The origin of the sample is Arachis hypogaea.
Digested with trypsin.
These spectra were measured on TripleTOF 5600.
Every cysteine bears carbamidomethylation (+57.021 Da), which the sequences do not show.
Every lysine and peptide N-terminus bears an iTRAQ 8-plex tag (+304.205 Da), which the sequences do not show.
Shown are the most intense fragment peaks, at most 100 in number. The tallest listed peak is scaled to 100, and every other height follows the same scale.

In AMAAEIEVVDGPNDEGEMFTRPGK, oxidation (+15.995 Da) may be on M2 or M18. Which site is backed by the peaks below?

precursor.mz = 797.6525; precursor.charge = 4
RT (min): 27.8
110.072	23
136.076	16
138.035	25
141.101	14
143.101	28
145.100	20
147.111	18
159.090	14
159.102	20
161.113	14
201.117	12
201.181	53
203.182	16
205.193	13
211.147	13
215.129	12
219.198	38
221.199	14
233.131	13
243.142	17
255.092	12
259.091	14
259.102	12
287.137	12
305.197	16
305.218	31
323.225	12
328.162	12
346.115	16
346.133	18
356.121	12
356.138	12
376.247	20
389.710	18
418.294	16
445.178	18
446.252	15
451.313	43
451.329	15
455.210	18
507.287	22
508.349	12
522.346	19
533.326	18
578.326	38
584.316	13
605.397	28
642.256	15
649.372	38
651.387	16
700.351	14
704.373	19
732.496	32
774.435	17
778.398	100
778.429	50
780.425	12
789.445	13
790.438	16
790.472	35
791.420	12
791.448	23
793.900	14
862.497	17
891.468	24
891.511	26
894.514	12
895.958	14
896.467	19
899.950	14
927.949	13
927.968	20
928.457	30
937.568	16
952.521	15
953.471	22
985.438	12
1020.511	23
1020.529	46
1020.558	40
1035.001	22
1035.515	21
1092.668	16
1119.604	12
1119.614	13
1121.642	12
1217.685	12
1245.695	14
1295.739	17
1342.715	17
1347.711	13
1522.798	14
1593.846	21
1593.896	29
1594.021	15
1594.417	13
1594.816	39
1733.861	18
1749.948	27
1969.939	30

Site assignment: M18 (AMAAEIEVVDGPNDEGEM[Oxidation]FTRPGK). Take b3 at 578.326, b5 at 778.398 and b7 at 1020.529: this evidence fits M18 and not M2.

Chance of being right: 99%
Fragment matches:
  376.247 b1
  451.313 y1
  507.287 b2
  508.349 y2
  578.326 b3
  605.397 y3
  649.372 b4
  778.398 b5
  793.900 y11 2+
  895.958 y14-CH4SO 2+
  896.467 y14-CH4SO 2+ M+1
  927.949 y14 2+
  1020.529 b7
  1035.001 y16 2+
  1119.604 b8
  1342.715 y9
  1969.939 y15